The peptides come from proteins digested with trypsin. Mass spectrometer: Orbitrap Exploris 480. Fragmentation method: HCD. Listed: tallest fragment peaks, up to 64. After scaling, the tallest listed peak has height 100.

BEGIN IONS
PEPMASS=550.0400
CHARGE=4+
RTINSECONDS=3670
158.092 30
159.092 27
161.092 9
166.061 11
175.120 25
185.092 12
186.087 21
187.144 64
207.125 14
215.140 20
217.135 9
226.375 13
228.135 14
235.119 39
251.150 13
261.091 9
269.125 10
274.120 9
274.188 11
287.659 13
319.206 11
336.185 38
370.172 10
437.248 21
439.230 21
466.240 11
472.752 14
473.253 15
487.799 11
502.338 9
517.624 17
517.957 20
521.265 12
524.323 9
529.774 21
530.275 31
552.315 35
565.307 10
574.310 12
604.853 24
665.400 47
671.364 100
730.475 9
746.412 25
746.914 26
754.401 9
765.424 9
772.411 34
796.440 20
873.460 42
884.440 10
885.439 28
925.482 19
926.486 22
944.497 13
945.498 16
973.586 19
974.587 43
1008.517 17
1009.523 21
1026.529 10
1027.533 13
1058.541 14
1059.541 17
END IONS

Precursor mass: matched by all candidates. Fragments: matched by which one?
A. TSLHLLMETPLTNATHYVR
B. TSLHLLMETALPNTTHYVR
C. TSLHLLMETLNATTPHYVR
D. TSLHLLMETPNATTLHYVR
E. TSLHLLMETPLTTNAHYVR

Candidate C, TSLHLLMETLNATTPHYVR. Matched b and y ions: 11 for A, 11 for B, 19 for C, 11 for D and 11 for E.

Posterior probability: 0.99
Annotated peaks:
  175.120 y1
  274.188 y2
  437.248 y3
  574.310 y4
  287.659 y4^2
  671.364 y5
  336.185 y5^2
  772.411 y6
  873.460 y7
  944.497 y8
  472.752 y8^2
  1058.541 y9
  529.774 y9^2
  439.230 b4
  552.315 b5
  665.400 b6
  796.440 b7
  925.482 b8
  1026.529 b9
  158.092 y1-NH3
  754.401 y6-H2O
  926.486 y8-H2O
  521.265 y9-NH3^2
  1008.517 b9-H2O
  161.092 a2
  524.323 a5
  186.087 NA internal
  187.144 TL-CO internal
  207.125 PH-CO internal
  215.140 TL internal
  228.135 LN internal
  235.119 PH internal
  251.150 LH internal
  261.091 ME internal
  473.253 y8^2 13C
  945.498 y8 13C
  1009.523 b9-H2O 13C
  1059.541 y9 13C